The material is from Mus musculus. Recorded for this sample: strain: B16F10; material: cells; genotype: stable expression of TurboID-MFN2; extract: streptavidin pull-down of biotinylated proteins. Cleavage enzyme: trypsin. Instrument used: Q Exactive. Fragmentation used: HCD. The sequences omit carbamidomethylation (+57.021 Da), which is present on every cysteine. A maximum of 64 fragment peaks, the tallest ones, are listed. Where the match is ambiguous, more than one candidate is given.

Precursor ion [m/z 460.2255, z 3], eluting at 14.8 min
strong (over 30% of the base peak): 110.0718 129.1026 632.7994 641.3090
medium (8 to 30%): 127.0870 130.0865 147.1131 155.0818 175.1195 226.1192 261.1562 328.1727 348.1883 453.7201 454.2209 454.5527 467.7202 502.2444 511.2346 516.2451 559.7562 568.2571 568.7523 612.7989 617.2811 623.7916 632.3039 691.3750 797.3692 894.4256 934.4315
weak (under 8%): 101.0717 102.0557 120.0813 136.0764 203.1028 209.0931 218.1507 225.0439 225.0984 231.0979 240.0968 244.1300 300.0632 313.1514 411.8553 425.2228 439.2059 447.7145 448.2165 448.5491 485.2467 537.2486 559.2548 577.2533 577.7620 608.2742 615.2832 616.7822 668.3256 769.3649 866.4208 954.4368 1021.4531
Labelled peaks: 147.1131 = y1, 261.1562 = y2, 348.1883 = y3, 485.2467 = y4, 954.4368 = y8, 612.7989 = y11^2, 641.3090 = y12^2, 155.0818 = b2, 425.2228 = b5, 894.4256 = b9, 447.7145 = b9^2, 516.2451 = b10^2, 559.7562 = b11^2, 616.7822 = b12^2, 129.1026 = y1-H2O, 130.0865 = y1-NH3, 244.1300 = y2-NH3, 632.3039 = y12-H2O^2, 632.7994 = y12-NH3^2, 439.2059 = b9-NH3^2, 608.2742 = b12-NH3^2, 127.0870 = a2, 454.2209 = parent-H2O^3, 454.5527 = parent-NH3^3, 225.0984 = HS internal, 328.1727 = GGGR internal, 102.0557 = imm. E, 110.0718 = imm. H
ID: PGGGRPGWEHSNK
Probability: 99%
Not ruled out: -
Formula: C59H87N21O18 | Theoretical neutral mass: 1377.6538 Da | Explained intensity: 66% | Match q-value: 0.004 | From protein: E3 ubiquitin-protein ligase RBBP6 (Rbbp6, P97868) | Protein positions: 499-511 | Taxon: Mus musculus